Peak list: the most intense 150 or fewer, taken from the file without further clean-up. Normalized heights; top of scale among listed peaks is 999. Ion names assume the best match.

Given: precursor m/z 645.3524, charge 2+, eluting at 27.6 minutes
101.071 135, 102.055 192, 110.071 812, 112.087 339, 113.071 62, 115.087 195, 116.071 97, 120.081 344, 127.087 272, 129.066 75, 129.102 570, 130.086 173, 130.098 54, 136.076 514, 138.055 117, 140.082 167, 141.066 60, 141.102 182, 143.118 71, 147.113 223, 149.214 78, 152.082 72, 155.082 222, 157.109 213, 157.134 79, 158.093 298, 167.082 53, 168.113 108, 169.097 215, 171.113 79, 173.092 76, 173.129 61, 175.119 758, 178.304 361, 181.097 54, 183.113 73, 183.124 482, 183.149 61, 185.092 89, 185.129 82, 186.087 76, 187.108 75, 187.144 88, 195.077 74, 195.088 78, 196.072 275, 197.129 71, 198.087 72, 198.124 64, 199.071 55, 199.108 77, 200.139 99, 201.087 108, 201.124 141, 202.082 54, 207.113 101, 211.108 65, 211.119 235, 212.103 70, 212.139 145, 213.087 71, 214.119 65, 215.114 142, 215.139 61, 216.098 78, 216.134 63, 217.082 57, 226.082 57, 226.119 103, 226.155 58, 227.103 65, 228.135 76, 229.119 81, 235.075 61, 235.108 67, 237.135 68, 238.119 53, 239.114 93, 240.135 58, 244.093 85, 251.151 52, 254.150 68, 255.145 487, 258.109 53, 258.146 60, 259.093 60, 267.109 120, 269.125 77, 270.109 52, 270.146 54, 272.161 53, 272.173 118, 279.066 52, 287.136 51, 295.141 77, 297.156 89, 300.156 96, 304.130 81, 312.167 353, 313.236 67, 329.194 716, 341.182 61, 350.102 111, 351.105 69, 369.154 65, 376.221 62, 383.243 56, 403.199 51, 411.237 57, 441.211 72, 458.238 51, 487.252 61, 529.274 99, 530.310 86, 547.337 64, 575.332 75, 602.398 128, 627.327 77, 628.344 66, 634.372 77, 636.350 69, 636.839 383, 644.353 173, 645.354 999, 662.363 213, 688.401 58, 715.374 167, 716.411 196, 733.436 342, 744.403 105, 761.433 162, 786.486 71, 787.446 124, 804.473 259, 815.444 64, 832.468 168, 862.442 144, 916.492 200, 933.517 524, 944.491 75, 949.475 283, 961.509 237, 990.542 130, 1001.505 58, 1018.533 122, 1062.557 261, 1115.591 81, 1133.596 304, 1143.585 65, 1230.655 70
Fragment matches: 175.119 [y1 +R]; 272.173 [y2 +P]; 329.194 [y3 +G]; 458.238 [y4 +E]; 529.274 [y5 +A]; 628.344 [y6 +V]; 715.374 [y7 +S]; 862.442 [y8 +F]; 949.475 [y9 +S]; 1062.557 [y10 +L]; 1133.596 [y11 +A]; 575.332 [b5]; 662.363 [b6 +S]; 761.433 [b7 +V]; 832.468 [b8 +A]; 961.509 [b9 +E]; 1018.533 [b10 +G]; 1115.591 [b11 +P]; 157.109 [y1-H2O]; 158.093 [y1-NH3]; 255.145 [y2-NH3]; 312.167 [y3-NH3]; 441.211 [y4-NH3]; 211.119 [b2-NH3]; 411.237 [b4-NH3]; 744.403 [b7-NH3]; 815.444 [b8-NH3]; 944.491 [b9-NH3]; 1001.505 [b10-NH3]; 313.236 [a3]; 547.337 [a5]; 634.372 [a6]; 733.436 [a7]; 804.473 [a8]; 933.517 [a9]; 990.542 [a10]; 636.350 [p-H2O++]; 636.839 [p-NH3++]; 645.354 [p++]; 240.135 [int. SVA-H2O]; 254.150 [int. ALS-H2O]; 258.109 [int. AEG]; 258.146 [int. SVA]; 272.161 [int. ALS]; 300.156 [int. VAE]; 102.055 [imm(E)]; 112.087 [imm(R-NH3)]; 120.081 [imm(F)]
Leading candidate: RALSFSVAEGPR
Conf.: 0.99
Precursor error: +1.1 ppm | Intensity explained: 46% | Backbone bonds with an ion: 11 of 11 | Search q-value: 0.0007 | Neutral mass: 1288.690 Da

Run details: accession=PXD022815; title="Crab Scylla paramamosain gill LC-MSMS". Material from Scylla paramamosain was analysed. Enzyme: trypsin. How were the spectra acquired? On Orbitrap Fusion Lumos, using HCD.